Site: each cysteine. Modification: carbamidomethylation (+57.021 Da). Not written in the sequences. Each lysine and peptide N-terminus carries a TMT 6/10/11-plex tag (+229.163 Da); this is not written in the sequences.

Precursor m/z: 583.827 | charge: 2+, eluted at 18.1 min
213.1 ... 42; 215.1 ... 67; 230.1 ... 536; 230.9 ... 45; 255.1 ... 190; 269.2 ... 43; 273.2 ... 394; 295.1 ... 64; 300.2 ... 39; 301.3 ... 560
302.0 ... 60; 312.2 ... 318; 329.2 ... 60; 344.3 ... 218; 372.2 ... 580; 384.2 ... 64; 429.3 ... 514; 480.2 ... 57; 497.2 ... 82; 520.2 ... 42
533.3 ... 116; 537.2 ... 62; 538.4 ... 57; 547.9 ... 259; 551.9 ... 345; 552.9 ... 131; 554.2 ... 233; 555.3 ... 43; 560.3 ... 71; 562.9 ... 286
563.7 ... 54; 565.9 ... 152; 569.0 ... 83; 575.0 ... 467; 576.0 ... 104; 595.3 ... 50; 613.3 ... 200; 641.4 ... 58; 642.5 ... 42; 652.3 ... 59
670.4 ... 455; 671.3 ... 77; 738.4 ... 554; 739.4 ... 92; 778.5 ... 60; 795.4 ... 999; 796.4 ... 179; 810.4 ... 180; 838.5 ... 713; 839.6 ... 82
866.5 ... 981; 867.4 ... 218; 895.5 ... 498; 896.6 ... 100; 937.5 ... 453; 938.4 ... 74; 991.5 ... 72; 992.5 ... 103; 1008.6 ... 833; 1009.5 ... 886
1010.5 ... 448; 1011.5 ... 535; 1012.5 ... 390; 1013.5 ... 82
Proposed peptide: AAGPSGPAGPR
Conf.: 99%
Mods: only the fixed ones; Theoretical neutral mass: 1165.6407 Da; Matched intensity: 55%; Backbone bonds with an ion: 9 of 10; Taxon: Mus musculus; Measured neutral mass: 1165.639 Da; Cleavage: one end was not made by the enzyme
Peak annotations:
- 329.2: y3
- 497.2: y5
- 554.2: y6
- 641.4: y7
- 738.4: y8
- 795.4: y9
- 866.5: y10
- 301.3: b1
- 372.2: b2
- 429.3: b3
- 613.3: b5
- 670.4: b6
- 838.5: b8
- 895.5: b9
- 992.5: b10
- 255.1: y2-NH3
- 537.2: y6-NH3
- 595.3: b5-H2O
- 652.3: b6-H2O
- 273.2: a1
- 344.3: a2
- 575.0: p-H2O 2+
- 555.3: y6 iso1
- 671.3: b6 iso1
- 739.4: y8 iso1
- 796.4: y9 iso1
- 839.6: b8 iso1
- 867.4: y10 iso1
- 896.6: b9 iso1

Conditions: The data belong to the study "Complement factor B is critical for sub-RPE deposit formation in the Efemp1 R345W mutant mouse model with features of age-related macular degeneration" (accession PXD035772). This sample is of Mus musculus origin. Proteolysis was carried out with trypsin. Which instrument and fragmentation? Orbitrap Fusion Lumos and CID. MS2 resolution: low (0.5 m/z tolerance).